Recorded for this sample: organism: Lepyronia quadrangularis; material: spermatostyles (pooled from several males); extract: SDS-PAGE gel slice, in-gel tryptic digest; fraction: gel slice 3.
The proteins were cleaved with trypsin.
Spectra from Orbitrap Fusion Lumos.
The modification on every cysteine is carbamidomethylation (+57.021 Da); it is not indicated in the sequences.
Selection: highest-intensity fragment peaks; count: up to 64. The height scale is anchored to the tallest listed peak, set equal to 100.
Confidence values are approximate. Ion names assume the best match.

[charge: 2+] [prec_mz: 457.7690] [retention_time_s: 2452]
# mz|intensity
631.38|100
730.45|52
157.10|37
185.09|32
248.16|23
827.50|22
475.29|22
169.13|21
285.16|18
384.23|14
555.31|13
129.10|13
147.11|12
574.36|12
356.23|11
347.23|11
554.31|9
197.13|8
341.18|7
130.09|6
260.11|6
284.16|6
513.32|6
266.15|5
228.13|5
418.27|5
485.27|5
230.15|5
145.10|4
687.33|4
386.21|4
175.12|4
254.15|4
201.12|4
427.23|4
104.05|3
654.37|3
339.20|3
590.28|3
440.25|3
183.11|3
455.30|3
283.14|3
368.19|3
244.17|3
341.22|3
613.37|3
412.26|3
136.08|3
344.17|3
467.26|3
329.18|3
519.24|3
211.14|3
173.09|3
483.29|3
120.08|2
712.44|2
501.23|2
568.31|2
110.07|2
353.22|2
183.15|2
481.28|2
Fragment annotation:
129.10	y1-H2O
130.09	y1-NH3
147.11	y1
157.10	a2
169.13	int(PV-CO)
183.11	int(VT-H2O)
185.09	b2
197.13	int(PV)
201.12	int(VT)
228.13	int(VGA)
230.15	y2-H2O
248.16	y2
254.15	int(PVG)
266.15	b3-H2O
284.16	b3
285.16	int(GVGA)
329.18	int(GAVT)
341.18	b4
347.23	y3
353.22	int(PVGV)
412.26	a5
418.27	y4
440.25	b5
475.29	y5
481.28	int(PVGVGA)
568.31	b7
574.36	y6
613.37	y7-H2O
631.38	y7
712.44	y8-H2O
730.45	y8
827.50	y9
Top candidate: SPVGVGAVTK 99%
Chemical formula: C40H71N11O13
Calculated monoisotopic mass: 913.5233 Da
Error: +0.2 ppm
Intensity explained: 76%
Cleavages seen: 9 of 9
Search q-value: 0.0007
Source protein: 40S ribosomal protein S19 (g.37770, A0A1B6FS24)
Protein positions: 68-77